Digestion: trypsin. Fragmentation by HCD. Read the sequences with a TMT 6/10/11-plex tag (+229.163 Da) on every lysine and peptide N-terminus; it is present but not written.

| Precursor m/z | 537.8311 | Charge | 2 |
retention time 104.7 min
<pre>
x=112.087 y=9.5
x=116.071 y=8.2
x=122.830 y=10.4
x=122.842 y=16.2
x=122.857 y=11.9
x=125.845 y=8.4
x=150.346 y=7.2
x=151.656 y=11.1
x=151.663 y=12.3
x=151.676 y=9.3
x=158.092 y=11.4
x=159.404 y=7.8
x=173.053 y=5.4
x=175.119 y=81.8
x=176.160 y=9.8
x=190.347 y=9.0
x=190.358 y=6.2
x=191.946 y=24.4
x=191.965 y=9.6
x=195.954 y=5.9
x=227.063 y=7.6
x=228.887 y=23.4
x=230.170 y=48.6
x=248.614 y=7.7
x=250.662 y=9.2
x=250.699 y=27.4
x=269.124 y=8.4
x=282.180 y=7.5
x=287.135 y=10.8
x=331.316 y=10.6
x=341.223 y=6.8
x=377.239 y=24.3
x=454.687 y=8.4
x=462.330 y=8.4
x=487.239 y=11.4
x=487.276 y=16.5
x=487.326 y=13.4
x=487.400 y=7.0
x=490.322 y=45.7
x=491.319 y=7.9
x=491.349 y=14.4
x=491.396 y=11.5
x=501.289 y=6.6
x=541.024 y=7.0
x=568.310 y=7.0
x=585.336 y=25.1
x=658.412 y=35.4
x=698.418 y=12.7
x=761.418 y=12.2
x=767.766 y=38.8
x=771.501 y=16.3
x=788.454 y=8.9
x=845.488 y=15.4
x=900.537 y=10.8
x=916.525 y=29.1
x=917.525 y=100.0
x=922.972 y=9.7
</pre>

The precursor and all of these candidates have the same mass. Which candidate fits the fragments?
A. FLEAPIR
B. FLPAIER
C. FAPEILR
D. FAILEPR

B
b and y ions that find a matching peak: 6 for A, 8 for B, 4 for C and 4 for D.

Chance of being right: 95%
Annotated peaks: y1 at 175.119 | y5 at 585.336 | y6 at 698.418 | b1 at 377.239 | b2 at 490.322 | b4 at 658.412 | b5 at 771.501 | b6 at 900.537 | y1-NH3 at 158.092 | y2-NH3 at 287.135 | y5-NH3 at 568.310 | a2 at 462.330 | internal LPA at 282.180 | immonium R-NH3 at 112.087 | tag ion at 230.170